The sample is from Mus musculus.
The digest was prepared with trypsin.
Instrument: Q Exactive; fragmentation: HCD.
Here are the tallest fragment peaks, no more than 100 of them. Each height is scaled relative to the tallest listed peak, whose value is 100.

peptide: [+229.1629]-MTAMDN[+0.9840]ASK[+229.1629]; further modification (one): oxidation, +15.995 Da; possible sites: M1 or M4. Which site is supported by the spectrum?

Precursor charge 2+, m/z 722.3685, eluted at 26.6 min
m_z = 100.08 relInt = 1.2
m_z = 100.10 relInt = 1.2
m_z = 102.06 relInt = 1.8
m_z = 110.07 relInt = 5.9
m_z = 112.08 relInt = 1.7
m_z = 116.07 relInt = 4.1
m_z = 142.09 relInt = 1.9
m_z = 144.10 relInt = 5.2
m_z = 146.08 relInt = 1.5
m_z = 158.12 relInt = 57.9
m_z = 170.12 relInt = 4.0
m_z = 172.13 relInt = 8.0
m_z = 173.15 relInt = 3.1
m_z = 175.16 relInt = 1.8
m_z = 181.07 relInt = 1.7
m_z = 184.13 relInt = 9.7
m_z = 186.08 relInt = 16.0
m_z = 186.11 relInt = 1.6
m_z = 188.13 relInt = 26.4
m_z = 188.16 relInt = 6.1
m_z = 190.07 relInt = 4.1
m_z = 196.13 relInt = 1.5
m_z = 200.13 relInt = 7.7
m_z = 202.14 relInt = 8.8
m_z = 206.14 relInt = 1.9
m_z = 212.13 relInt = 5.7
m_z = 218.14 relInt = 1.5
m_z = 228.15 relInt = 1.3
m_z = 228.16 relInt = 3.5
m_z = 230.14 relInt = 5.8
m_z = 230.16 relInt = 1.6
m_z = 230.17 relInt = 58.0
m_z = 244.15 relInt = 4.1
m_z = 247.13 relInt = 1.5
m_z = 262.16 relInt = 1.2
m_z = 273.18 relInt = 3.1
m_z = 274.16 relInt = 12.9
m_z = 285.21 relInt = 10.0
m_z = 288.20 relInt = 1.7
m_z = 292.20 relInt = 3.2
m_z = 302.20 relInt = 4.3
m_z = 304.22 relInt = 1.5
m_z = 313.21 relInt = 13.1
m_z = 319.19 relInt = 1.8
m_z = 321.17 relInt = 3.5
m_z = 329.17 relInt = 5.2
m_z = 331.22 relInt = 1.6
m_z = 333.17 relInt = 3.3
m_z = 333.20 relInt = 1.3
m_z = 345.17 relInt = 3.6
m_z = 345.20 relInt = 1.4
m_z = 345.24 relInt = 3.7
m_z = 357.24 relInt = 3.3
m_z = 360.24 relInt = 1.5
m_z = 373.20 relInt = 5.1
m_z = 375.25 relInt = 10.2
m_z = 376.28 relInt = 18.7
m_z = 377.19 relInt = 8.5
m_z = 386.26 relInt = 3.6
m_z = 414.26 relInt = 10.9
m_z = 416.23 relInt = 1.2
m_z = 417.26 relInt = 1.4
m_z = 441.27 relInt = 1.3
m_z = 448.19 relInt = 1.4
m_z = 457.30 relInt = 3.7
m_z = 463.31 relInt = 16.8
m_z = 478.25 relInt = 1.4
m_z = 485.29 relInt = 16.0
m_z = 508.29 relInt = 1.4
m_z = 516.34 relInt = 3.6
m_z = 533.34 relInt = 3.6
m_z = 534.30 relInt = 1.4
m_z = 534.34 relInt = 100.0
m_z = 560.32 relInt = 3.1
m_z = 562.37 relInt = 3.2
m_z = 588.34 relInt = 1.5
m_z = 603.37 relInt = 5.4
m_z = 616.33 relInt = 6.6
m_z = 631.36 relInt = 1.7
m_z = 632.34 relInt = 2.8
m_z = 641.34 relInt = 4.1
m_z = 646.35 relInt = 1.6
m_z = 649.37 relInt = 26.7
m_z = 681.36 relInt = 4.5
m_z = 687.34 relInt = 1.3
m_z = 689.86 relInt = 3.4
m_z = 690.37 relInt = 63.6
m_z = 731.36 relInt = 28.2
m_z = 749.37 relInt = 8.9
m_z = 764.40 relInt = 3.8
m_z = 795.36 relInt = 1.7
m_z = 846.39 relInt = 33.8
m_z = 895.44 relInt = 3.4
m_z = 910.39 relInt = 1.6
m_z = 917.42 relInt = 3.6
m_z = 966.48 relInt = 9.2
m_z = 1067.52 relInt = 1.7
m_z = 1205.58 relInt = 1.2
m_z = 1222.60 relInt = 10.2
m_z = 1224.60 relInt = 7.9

M1 bears the modification, and the peptide is [+229.1629]-M[+15.9949]TAMDN[+0.9840]ASK[+229.1629]. The modification must be on M1, not on M4, to fit y6 at 895.44, y7 at 966.48 and y8 at 1067.52.

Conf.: 99%
Marked peaks: 230.17 whole tag | 376.28 y1 | 414.26 b2-CH4SO | 463.31 y2 | 478.25 b2 | 485.29 b3-CH4SO | 516.34 y3-H2O | 534.34 y3 | 616.33 b4-CH4SO | 631.36 y4-H2O | 632.34 y4-NH3 | 649.37 y4 | 690.37 precursor-CH4SO²⁺ | 731.36 b5-CH4SO | 764.40 y5 | 795.36 b5 | 846.39 b6-CH4SO | 895.44 y6 | 910.39 b6 | 917.42 b7-CH4SO | 966.48 y7 | 1067.52 y8